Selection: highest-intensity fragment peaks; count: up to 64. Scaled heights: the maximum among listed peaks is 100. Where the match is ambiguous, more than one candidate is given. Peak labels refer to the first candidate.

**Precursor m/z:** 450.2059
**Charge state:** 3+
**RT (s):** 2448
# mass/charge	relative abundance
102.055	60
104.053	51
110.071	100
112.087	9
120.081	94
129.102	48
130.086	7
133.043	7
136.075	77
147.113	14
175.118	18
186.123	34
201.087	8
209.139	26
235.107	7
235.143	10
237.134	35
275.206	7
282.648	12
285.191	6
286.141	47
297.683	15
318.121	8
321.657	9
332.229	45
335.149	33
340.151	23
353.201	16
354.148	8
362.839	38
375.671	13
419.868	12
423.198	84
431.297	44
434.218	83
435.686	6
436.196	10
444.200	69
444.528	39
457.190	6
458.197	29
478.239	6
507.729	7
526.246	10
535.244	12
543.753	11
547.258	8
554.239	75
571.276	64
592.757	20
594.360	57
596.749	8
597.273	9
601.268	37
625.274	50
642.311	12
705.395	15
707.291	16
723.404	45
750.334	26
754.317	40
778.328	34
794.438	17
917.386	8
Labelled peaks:
  175.118 y1 +R
  335.149 y2 +C[Carbamidomethyl]
  434.218 y3 +V
  571.276 y4 +H
  286.141 y4(2+)
  642.311 y5 +A
  321.657 y5(2+)
  543.753 y8(2+) +RQC[Carbamidomethyl]
  362.839 y8(3+)
  601.268 y9(2+) +D
  547.258 b4
  707.291 b5 +C[Carbamidomethyl]
  354.148 b5(2+)
  778.328 b6 +A
  458.197 b7(2+) +H
  507.729 b8(2+) +V
  318.121 y2-NH3
  457.190 y7-NH3(2+)
  535.244 y8-NH3(2+)
  592.757 y9-NH3(2+)
  235.107 a2
  750.334 a6
  444.200 precursor-H2O(3+)
  444.528 precursor-NH3(3+)
  209.139 int HV-CO
  237.134 int HV
  110.071 immonium H
  112.087 immonium R-NH3
  120.081 immonium F
  133.043 immonium C(cam)
Suggested sequence: FDRQC[Carbamidomethyl]AHVC[Carbamidomethyl]R
Confidence: firm
Formula: C54H85N21O16S2; Calculated mass: 1347.5925 Da; Precursor mass error: +2.5 ppm; Share of listed intensity explained: 49%; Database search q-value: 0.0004; Neutral mass: 1347.596 Da

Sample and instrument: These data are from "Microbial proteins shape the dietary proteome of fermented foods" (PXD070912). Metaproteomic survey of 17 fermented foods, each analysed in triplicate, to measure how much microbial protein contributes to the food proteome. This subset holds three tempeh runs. The sample: material: tempeh; extract: SDS lysate, S-Trap tryptic peptides. The peptides come from proteins digested with trypsin. Precursors were fragmented using HCD; instrument: Orbitrap Exploris 480.